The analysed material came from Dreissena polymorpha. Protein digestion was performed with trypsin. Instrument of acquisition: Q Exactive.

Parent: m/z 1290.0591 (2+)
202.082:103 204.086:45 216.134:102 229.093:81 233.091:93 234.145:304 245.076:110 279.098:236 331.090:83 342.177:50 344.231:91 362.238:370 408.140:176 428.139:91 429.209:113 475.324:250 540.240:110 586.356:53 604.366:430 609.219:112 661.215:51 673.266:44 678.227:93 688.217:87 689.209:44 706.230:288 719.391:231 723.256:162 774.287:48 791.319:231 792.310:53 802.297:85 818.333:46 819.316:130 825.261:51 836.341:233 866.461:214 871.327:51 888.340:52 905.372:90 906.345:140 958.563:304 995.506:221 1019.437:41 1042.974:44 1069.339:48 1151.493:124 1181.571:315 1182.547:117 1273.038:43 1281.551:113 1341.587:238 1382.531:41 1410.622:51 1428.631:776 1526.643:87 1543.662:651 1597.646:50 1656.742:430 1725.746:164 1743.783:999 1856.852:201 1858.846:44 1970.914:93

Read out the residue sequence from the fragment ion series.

The uncharged mass of the precursor at m/z 1290.0591 (2+) is 2578.104 Da.

Starting from water plus a proton (19.018), the y series reads from the C-terminus:
y2 234.145: +215.127 = possibly K + S
y3 362.238: +128.093 = K
y4 475.324: +113.086 = L/I
y5 604.366: +129.042 = E
y6 719.391: +115.025 = D
y7 866.461: +147.070 = F
y8 995.506: +129.045 = E
y ion 1181.571: +186.065 = possibly W, or A + D, or E + G
y ion 1341.587: +160.016 = C(+57.02)
y ion 1428.631: +87.044 = S
y ion 1543.662: +115.031 = D
y ion 1656.742: +113.080 = L/I
y ion 1743.783: +87.041 = S
y ion 1856.852: +113.069 = L/I
y ion 1970.914: +114.062 = N
From: last y ion; to: whole peptide (MH+); difference: 608.20 = a gap, not read here

Here is the b series, read from the N-terminus and starting from a proton (1.007):
b2 279.098: +278.091 = possibly D + Y, or F + M, or M + M(+15.99)
b3 408.140: +129.042 = E
b5 609.219: +201.079 = possibly N + S
b6 723.256: +114.037 = N
b7 836.341: +113.085 = L/I
b ion 1151.493: +315.152 = a gap, not read here

These singly charged ions give only part of the sequence: [278.091]E[201.079]NLSLDSC[+57.0215][186.065]EFDELK[215.127]. L = Leu or Ile.

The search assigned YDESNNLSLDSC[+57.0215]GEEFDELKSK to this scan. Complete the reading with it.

278.091 Da is YD, whose residues add up to 278.090.
201.079 Da is SN, whose residues add up to 201.075.
186.065 Da is GE, whose residues add up to 186.064.
215.127 Da is SK, whose residues add up to 215.127.
The whole peptide comes to 2578.102 Da, against 2578.104 measured.

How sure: 99%
Peak identities: 1743.783 = y_15 | 1428.631 = y_12 | 1543.662 = y_13 | 604.366 = y_5 | 1656.742 = y_14 | 362.238 = y_3 | 1181.571 = y_10 | 234.145 = y_2 | 706.230 = b_6-NH3 | 475.324 = y_4 | 1341.587 = y_11 | 279.098 = b_2 | 836.341 = b_7 | 719.391 = y_6 | 995.506 = y_8 | 866.461 = y_7 | 1856.852 = y_16 | 408.140 = b_3 | 1725.746 = y_15-H2O | 723.256 = b_6 | 906.345 = b_8-NH3 | 819.316 = b_7-NH3 | 1151.493 = b_10 | 1281.551 = parent-NH3^2 | 429.209 = SNNL internal | 609.219 = b_5 | 245.076 = DE internal | 202.082 = SN internal | 216.134 = y_2-H2O | 1970.914 = y_17 | 344.231 = y_3-H2O | 905.372 = b_8-H2O | 1526.643 = y_13-NH3 | 229.093 = NN internal | 586.356 = y_5-H2O | 1410.622 = y_12-H2O | 342.177 = NNL internal | 818.333 = b_7-H2O | 1042.974 = y_18^2 | 1019.437 = b_9-NH3